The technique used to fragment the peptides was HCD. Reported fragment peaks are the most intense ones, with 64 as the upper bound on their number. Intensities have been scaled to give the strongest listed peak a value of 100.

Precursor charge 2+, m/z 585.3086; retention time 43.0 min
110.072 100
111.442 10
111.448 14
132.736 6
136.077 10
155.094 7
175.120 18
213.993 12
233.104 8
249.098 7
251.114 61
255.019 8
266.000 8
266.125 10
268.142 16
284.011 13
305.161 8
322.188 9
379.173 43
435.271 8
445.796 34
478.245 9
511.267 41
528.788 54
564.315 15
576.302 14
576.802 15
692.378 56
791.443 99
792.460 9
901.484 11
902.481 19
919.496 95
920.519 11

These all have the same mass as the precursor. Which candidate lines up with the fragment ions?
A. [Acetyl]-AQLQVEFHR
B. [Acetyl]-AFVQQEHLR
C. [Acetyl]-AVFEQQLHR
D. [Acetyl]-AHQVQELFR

D, that is, [Acetyl]-AHQVQELFR. The b and y ions that match come to 2 for A, 2 for B, 2 for C and 11 for D.

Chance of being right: 0.99
What each peak is: 175.120: y1, 322.188: y2, 435.271: y3, 564.315: y4, 692.378: y5, 791.443: y6, 919.496: y7, 528.788: y8++, 251.114: b2, 379.173: b3, 478.245: b4, 305.161: y2-NH3, 901.484: y7-H2O, 902.481: y7-NH3, 233.104: b2-H2O, 576.302: parent-H2O++, 576.802: parent-NH3++, 266.125: int. HQ, 110.072: imm. H